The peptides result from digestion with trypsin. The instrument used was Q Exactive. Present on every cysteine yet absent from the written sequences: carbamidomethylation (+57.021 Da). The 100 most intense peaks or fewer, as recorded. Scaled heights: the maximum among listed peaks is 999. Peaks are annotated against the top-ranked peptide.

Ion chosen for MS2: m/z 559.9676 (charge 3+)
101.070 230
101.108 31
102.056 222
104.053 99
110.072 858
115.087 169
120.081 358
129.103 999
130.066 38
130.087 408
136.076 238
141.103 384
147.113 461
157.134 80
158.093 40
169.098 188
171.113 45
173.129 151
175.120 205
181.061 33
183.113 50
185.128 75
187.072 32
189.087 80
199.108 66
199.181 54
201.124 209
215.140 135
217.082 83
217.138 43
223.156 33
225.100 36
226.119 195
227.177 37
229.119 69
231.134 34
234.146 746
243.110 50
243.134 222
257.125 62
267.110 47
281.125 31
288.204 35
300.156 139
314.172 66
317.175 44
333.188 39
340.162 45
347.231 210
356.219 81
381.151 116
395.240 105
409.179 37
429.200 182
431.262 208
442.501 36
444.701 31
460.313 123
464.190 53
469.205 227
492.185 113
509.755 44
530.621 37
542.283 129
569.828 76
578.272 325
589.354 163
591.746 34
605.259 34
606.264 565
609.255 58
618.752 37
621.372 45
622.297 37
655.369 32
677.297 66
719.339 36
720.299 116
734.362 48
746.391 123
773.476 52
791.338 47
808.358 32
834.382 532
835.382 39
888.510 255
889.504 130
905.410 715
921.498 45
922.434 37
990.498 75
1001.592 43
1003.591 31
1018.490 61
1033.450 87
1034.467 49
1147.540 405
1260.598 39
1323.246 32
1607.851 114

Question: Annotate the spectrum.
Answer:
147.11 → y1 +K
234.15 → y2 +S
347.23 → y3 +L
460.31 → y4 +L
589.35 → y5 +E
773.48 → y7 +AL
888.51 → y8 +D
1001.59 → y9 +I
569.83 → y10²⁺ +H
169.10 → b2 +AP
677.30 → b6
905.41 → b8 +ID
129.10 → y1-H2O
130.09 → y1-NH3
746.39 → y13-H2O²⁺
444.70 → b8-NH3²⁺
141.10 → a2
300.16 → int. IDA
314.17 → int. ALE
340.16 → int. PQN
356.22 → int. LEL
381.15 → int. NEH
429.20 → int. DALE
469.21 → int. PQNE
606.26 → int. PQNEH
101.07 → imm(Q)
101.11 → imm(K)
102.06 → imm(E)
110.07 → imm(H)

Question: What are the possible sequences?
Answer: APQNEHIDALELLSK - high

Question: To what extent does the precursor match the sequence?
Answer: The deviation from the calculated m/z of 559.9651 is +4.5 ppm.